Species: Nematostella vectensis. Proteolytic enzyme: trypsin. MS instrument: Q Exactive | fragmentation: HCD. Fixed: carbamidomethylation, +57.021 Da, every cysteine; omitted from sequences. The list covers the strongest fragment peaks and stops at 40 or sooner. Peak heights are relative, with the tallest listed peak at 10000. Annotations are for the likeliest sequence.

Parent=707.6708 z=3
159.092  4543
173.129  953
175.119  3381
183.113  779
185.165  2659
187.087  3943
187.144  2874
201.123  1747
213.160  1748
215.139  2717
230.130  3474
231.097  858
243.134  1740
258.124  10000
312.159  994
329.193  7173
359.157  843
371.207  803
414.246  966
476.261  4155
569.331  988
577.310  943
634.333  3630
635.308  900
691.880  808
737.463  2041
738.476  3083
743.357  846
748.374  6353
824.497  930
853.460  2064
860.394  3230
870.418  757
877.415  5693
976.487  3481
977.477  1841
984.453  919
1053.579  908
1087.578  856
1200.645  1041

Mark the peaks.
175.119 -> y1 | 329.193 -> y3 | 476.261 -> y4 | 577.310 -> y5 | 634.333 -> y6 | 748.374 -> y7 | 877.415 -> y8 | 976.487 -> y9 | 258.124 -> b2 | 371.207 -> b3 | 860.394 -> y8-17 | 870.418 -> b7-18 | 230.130 -> a2 | 215.139 -> IE-28 internal | 231.097 -> ET internal | 243.134 -> IE internal | 359.157 -> TEQ internal | 159.092 -> imm W

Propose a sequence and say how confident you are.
{"AWIETWTEQVENGTFPGR": "confident"}

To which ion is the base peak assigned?
The annotation at m/z 258.124 is b2, which stands for the first 2 residues (AW), charge 1+.

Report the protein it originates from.
Cytochrome c oxidase subunit (NEMVEDRAFT_v1g236414, A7RJL7), residues 64 to 81.

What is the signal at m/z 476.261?
The peak at m/z 476.261 is y4: the last 4 residues (FPGR), charge 1+.